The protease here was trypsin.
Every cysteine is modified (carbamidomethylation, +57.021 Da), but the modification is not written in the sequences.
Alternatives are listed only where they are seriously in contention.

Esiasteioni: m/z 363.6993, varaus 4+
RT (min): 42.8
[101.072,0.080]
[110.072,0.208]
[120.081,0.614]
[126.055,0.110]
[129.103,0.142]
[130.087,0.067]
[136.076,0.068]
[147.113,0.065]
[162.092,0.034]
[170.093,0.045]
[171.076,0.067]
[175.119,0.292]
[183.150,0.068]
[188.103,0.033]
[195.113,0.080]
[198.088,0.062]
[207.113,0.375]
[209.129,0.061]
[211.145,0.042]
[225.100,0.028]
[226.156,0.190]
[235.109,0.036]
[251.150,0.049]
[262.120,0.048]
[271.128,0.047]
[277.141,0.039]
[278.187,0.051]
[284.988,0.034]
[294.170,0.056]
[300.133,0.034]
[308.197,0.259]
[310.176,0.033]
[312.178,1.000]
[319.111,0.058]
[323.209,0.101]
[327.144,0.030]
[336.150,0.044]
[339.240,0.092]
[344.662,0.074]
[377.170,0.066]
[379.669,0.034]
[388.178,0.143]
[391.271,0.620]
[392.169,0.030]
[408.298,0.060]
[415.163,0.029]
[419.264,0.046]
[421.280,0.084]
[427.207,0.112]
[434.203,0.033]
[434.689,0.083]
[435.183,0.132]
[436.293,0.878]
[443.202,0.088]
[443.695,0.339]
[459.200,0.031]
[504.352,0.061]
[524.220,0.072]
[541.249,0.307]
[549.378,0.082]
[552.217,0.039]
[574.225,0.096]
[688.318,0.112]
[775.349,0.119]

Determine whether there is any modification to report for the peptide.
Negative.

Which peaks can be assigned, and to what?
y1 (175.12), y2 (312.18), y3 (427.21), y4 (541.25), y4^2 (271.13), y5 (688.32), y5^2 (344.66), y6 (775.35), y6^2 (388.18), b2 (226.16), b3 (323.21), b4 (436.29), b5 (549.38), y2-H2O (294.17), y4-NH3 (524.22), y4-H2O^2 (262.12), y5-NH3^2 (336.15), y6-NH3^2 (379.67), y7-H2O^2 (443.20), y7-NH3^2 (443.70), b2-NH3 (209.13), b4-NH3 (419.26), a4 (408.30), int(PL-CO) (183.15), int(PP) (195.11), int(SF-CO) (207.11), int(PL) (211.15), int(SF) (235.11), int(PPL) (308.20), int(PPLI) (421.28), imm Q (101.07), imm H (110.07), imm F (120.08)

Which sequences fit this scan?
1. KPPLIQSFNDHR (prob. 99%)

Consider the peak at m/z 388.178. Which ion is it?
The identity of the m/z 388.178 peak is y6^2: the last 6 residues (SFNDHR), charge 2+.

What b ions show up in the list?
b2, b3, b4 and b5.

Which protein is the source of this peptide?
S1 RNA-binding domain-containing protein (HG562_05100, A0AAE7P4V0, Helicobacter pylori), residues 243 to 254; number of other genes with the same peptide: 1.

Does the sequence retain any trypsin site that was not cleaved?
No site was missed.